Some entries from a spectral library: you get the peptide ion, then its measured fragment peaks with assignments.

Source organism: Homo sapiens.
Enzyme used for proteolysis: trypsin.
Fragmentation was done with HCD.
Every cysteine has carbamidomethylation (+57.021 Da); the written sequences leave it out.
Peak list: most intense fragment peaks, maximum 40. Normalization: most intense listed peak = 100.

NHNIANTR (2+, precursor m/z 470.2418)
136.076: 36
158.092: 5 y1-NH3
165.077: 8
166.061: 11
175.119: 24 y1
179.093: 8
190.061: 5
200.140: 7 int(NI-CO)
207.088: 18
207.113: 6
217.072: 5
218.056: 5
224.114: 20 a2
225.098: 7
228.135: 6 int(NI)
235.083: 64 b2-NH3
252.109: 62 b2
259.140: 7 y2-NH3
262.094: 5
276.167: 6 y2
332.099: 5
349.126: 11 b3-NH3
366.152: 9 b3
373.183: 8 y3-NH3
373.209: 6
390.210: 8 y3
413.220: 17 y7^2
418.212: 8
444.208: 7
453.215: 11
461.247: 40 y4
574.331: 44 y5
584.316: 12
654.321: 7
671.348: 13 y6-NH3
687.305: 6
688.374: 100 y6
698.359: 9
699.341: 7
758.343: 8
ID confidence: near certain

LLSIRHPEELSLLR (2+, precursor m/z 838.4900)
101.071: 18
102.056: 14 immonium E
110.072: 47 immonium H
112.088: 13 immonium R-NH3
115.087: 18
120.081: 36
129.102: 81
130.087: 12
136.076: 54
141.102: 15
143.118: 17
147.113: 21
158.093: 14 y1-NH3
171.113: 17
173.128: 18 int(LS-CO)
175.119: 100 y1
197.129: 13
199.181: 20 a2
201.123: 22 int(LS)
227.175: 24 b2
271.177: 15 y2-NH3
296.198: 15 b3-H2O
314.209: 14 b3
352.204: 18
380.202: 14
538.300: 23 b9^2
583.393: 46 b5
601.402: 28 y5
629.356: 25 b11-H2O^2
638.360: 13 b11^2
720.448: 17 b6
730.449: 22 y6
829.494: 21 p-H2O^2
829.987: 42 p-NH3^2
946.546: 14 b8
956.544: 64 y8
1075.594: 26 b9
1093.602: 57 y9
1094.588: 23
1473.855: 12
ID confidence: very likely

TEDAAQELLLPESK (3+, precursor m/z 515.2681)
101.071: 6 immonium Q
102.055: 26 immonium E
120.081: 39
129.102: 9 y1-H2O
136.067: 6
136.076: 74
147.113: 8 y1
171.077: 8
173.129: 6
175.119: 31
185.164: 7
199.181: 8
201.124: 14
203.103: 7 a2
219.079: 8
227.103: 9
227.175: 7
231.098: 8 b2
234.145: 37 y2
272.171: 14
314.135: 6 int(PES)
343.208: 7
371.189: 6
391.194: 16
417.165: 6 b4
432.220: 9
442.227: 7 y4-H2O
460.241: 100 y4
470.189: 6 b5-H2O
488.198: 7 b5
490.277: 68
561.263: 17
573.320: 31 y5
610.292: 8
660.331: 6
662.314: 18
686.412: 28 y6
745.294: 17 b7
802.558: 6
817.434: 6
ID confidence: near certain